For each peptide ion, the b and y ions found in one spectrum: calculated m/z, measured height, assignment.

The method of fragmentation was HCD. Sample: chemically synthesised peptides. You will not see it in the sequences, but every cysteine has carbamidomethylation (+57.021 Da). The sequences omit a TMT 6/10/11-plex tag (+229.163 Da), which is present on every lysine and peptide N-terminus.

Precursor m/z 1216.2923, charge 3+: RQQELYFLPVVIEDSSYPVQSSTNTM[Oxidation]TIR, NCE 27
• 175.119=67 = y1
• 389.251=67 = y3
• 597.827=133 = b7²⁺
• 654.369=533 = b8²⁺
• 675.838=666 = y12²⁺
• 702.896=67 = b9²⁺
• 752.430=400 = b10²⁺
• 757.369=200 = y13²⁺
• 801.964=666 = b11²⁺
• 858.506=400 = b12²⁺
• 923.027=333 = b13²⁺
• 939.456=133 = y8
• 980.541=666 = b14²⁺
• 1024.057=333 = b15²⁺
• 1026.488=266 = y9
• 1067.573=466 = b16²⁺
• 1149.104=999 = b17²⁺
• 1154.547=200 = y10
• 1194.647=133 = b7
• 1247.165=133 = b19²⁺
• 1307.731=266 = b8
• 1311.194=133 = b20²⁺
• 1350.668=866 = y12
• 1354.710=67 = b21²⁺
• 1513.732=67 = y13

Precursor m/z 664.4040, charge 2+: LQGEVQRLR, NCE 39
• 175.119=999 = y1
• 288.203=260 = y2
• 343.254=739 = b1
• 444.304=80 = y3
• 471.313=440 = b2
• 493.281=70 = y8²⁺
• 520.806=470 = b7²⁺
• 528.334=130 = b3
• 572.363=40 = y4
• 577.348=140 = b8²⁺
• 657.377=679 = b4
• 671.431=160 = y5
• 756.445=410 = b5
• 857.495=190 = y7
• 884.504=250 = b6
• 985.554=210 = y8
• 1040.605=50 = b7

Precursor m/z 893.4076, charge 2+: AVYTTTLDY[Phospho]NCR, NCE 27
• 175.119=250 = y1
• 301.207=649 = b1
• 335.150=120 = y2
• 400.276=909 = b2
• 563.339=490 = b3
• 612.242=50 = y9²⁺
• 664.387=320 = b4
• 692.222=999 = y4
• 765.434=180 = b5
• 807.249=140 = y5
• 866.482=200 = b6
• 920.333=140 = y6
• 979.566=120 = b7
• 1021.381=160 = y7
• 1094.593=649 = b8
• 1122.429=220 = y8
• 1223.476=350 = y9
• 1386.540=430 = y10
• 1485.608=210 = y11
• 1611.696=80 = b11

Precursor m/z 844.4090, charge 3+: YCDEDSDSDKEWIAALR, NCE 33
• 175.119=430 = y1
• 288.203=40 = y2
• 359.240=50 = y3
• 393.234=160 = b1
• 430.277=100 = y4
• 543.361=70 = y5
• 553.264=70 = b2
• 608.374=999 = y8²⁺
• 665.888=50 = y9²⁺
• 668.291=360 = b3
• 709.404=979 = y10²⁺
• 729.441=210 = y6
• 766.917=50 = y11²⁺
• 797.334=70 = b4
• 810.433=729 = y12²⁺
• 837.372=100 = b10²⁺
• 858.483=60 = y7
• 867.947=130 = y13²⁺
• 901.893=390 = b11²⁺
• 912.361=430 = b5
• 932.468=360 = y14²⁺
• 989.981=70 = y15²⁺
• 994.933=240 = b12²⁺
• 999.393=20 = b6
• 1051.475=160 = b13²⁺
• 1069.997=170 = y16²⁺
• 1086.993=190 = b14²⁺
• 1114.420=370 = b7
• 1122.512=220 = b15²⁺
• 1179.054=280 = b16²⁺
• 1215.741=30 = y8
• 1316.479=250 = b9
• 1532.827=20 = y11

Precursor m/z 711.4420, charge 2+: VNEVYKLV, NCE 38
• 231.170=190 = y2
• 329.239=809 = b1
• 443.282=300 = b2
• 572.324=859 = b3
• 588.428=400 = y3
• 596.361=999 = b6²⁺
• 652.903=519 = b7²⁺
• 671.393=699 = b4
• 751.492=519 = y4
• 834.456=330 = b5
• 850.560=210 = y5
• 979.603=90 = y6
• 1093.646=390 = y7

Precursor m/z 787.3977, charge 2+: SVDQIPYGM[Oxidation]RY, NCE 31
• 317.202=166 = b1
• 416.271=166 = b2
• 531.298=999 = b3
• 659.356=666 = b4
• 772.440=916 = b5
• 802.355=166 = y6
• 1043.498=83 = y8

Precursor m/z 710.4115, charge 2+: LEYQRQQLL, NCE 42
• 132.102=110 = y1
• 245.186=110 = y2
• 343.254=509 = b1
• 373.245=10 = y3
• 460.264=320 = b5²⁺
• 472.297=999 = b2
• 501.303=20 = y4
• 524.293=130 = b6²⁺
• 588.322=230 = b7²⁺
• 635.360=639 = b3
• 644.864=70 = b8²⁺
• 657.404=100 = y5
• 763.419=460 = b4
• 785.463=70 = y6
• 919.520=80 = b5
• 948.526=260 = y7
• 1047.578=30 = b6
• 1077.569=220 = y8
• 1175.637=20 = b7

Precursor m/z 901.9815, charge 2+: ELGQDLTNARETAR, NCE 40
• 175.119=709 = y1
• 246.156=60 = y2
• 347.204=190 = y3
• 359.213=999 = b1
• 472.297=290 = b2
• 476.246=160 = y4
• 516.283=180 = y9²⁺
• 529.318=210 = b3
• 657.377=190 = b4
• 703.385=70 = y6
• 722.879=130 = y13²⁺
• 772.404=859 = b5
• 814.926=100 = b13²⁺
• 986.536=80 = b7
• 1031.559=180 = y9
• 1100.578=90 = b8
• 1171.616=70 = b9

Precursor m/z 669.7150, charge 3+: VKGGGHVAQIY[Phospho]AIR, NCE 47
• 175.119=629 = y1
• 288.203=90 = y2
• 329.239=140 = b1
• 343.752=40 = b2²⁺
• 359.240=80 = y3
• 372.263=30 = b3²⁺
• 400.773=80 = b4²⁺
• 429.284=290 = b5²⁺
• 497.814=999 = b6²⁺
• 547.348=220 = b7²⁺
• 582.866=210 = b8²⁺
• 602.270=80 = y4
• 646.896=110 = b9²⁺
• 686.497=20 = b2
• 703.438=30 = b10²⁺
• 715.354=70 = y5
• 743.518=10 = b3
• 800.539=40 = b4
• 857.561=60 = b5
• 914.450=130 = y7
• 994.620=30 = b6
• 1013.518=40 = y8

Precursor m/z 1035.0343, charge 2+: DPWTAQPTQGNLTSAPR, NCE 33
• 175.119=20 = y1
• 272.172=80 = y2
• 343.209=40 = y3
• 345.197=999 = b1
• 430.241=40 = y4
• 442.250=50 = b2
• 531.289=40 = y5
• 571.302=10 = y11²⁺
• 628.329=100 = b3
• 644.373=20 = y6
• 729.377=90 = b4
• 758.416=10 = y7
• 800.414=110 = b5
• 815.437=40 = y8
• 862.939=50 = y16²⁺
• 928.473=220 = b6
• 943.496=20 = y9
• 1044.543=20 = y10
• 1126.573=10 = b8
• 1141.596=260 = y11
• 1254.632=10 = b9
• 1269.655=40 = y12
• 1340.692=60 = y13
• 1441.739=40 = y14
• 1724.871=40 = y16

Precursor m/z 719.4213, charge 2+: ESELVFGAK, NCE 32
• 359.213=460 = b1
• 376.276=430 = y1
• 446.245=180 = b2
• 447.313=180 = y2
• 504.334=639 = y3
• 575.287=719 = b3
• 651.403=999 = y4
• 688.371=859 = b4
• 750.471=460 = y5
• 787.440=859 = b5
• 863.555=280 = y6
• 934.508=300 = b6
• 991.530=170 = b7
• 992.598=110 = y7
• 1062.567=160 = b8
• 1079.630=290 = y8